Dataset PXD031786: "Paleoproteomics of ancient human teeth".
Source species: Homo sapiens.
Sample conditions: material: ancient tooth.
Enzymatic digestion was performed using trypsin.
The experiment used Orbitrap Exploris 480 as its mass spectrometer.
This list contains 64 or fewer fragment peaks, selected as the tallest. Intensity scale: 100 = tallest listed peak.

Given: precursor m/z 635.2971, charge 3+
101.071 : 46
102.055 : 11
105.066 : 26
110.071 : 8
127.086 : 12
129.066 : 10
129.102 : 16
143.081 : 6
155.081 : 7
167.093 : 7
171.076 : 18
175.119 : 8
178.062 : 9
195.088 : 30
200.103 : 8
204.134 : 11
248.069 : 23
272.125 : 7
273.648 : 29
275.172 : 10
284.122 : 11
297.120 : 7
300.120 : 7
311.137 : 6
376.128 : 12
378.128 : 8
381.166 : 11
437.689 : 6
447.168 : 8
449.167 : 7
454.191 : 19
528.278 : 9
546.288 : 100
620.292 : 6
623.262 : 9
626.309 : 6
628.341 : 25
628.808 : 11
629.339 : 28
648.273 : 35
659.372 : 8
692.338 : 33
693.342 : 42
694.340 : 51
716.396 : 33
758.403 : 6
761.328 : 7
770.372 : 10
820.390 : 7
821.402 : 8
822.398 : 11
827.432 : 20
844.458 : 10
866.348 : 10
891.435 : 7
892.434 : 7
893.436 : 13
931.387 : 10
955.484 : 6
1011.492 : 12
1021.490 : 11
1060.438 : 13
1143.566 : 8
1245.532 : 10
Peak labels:
- y2, 204.134
- y3, 275.172
- y6, 546.288
- y6^2, 273.648
- y7, 659.372
- y8, 716.396
- y9, 844.458
- y12, 1143.566
- y13^2, 628.808
- y16^2, 770.372
- b2, 195.088
- b7, 648.273
- b8, 761.328
- b8^2, 381.166
- b9^2, 437.689
- b10, 931.387
- b11, 1060.438
- b13, 1245.532
- b13^2, 623.262
- y1-18, 129.102
- y6-18, 528.278
- y9-17, 827.432
- y10-18, 955.484
- y13-17^2, 620.292
- a2, 167.093
- AG internal, 129.066
- P[Oxidation]G-28 internal, 143.081
- P[Oxidation]G internal, 171.076
- P[Oxidation]GT internal, 272.125
- P[Oxidation]GP[Oxidation] internal, 284.122
- P[Oxidation]GE internal, 300.120
- P[Oxidation]GP[Oxidation]P[Oxidation]G internal, 454.191
- immonium Q, 101.071
- immonium E, 102.055
- immonium H, 110.071
Peptide: GHP[Oxidation]GP[Oxidation]P[Oxidation]GP[Oxidation]P[Oxidation]GEQGLP[Oxidation]GTAGK 70%; other 30%
Observed mass: 1902.869 Da